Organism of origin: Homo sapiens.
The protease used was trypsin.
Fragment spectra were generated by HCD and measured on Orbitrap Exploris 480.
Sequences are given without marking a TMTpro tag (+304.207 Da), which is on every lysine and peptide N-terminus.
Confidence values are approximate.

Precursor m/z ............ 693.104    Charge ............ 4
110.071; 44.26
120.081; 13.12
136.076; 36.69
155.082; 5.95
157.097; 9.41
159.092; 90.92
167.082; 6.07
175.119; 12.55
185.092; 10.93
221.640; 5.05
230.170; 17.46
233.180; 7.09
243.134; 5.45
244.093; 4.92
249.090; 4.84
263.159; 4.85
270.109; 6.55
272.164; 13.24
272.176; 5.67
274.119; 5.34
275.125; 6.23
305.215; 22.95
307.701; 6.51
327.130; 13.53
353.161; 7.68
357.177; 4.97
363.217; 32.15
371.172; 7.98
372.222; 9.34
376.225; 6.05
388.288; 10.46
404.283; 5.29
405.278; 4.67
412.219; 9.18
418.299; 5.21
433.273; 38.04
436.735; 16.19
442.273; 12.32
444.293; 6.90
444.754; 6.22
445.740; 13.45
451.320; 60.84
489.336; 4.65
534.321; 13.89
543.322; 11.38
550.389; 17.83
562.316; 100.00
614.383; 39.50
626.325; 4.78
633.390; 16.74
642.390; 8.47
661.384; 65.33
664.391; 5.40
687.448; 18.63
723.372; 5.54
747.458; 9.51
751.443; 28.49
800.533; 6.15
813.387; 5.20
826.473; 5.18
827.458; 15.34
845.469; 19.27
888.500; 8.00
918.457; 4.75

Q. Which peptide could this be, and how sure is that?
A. QEVPSWLENMAYEHHYK
Confidence in the match: 0.99

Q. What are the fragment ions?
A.
ion	m/z
b2	562.316
immonium W	159.092
b3	661.384
y1	451.320
immonium H	110.071
y2	614.383
b1	433.273
immonium Y	136.076
y3	751.443
cleaved tag	305.215
b5	845.469
a3	633.390
b5-H2O	827.458
a2	534.321
PS internal	185.092
PS-CO internal	157.097
y4	888.500
PSW internal	371.172
PSW-H2O internal	353.161
HH internal	275.125
y4 2+	444.754
PS-H2O internal	167.082
y3 2+	376.225
LE internal	243.134
SW internal	274.119
y10 2+	813.387
LEN internal	357.177
EN internal	244.093
y7 2+	626.325
a1	405.278

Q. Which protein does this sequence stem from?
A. ATP-dependent RNA helicase DDX3X (DDX3X, O00571), residues 565 to 581; number of other genes with the same peptide: 1.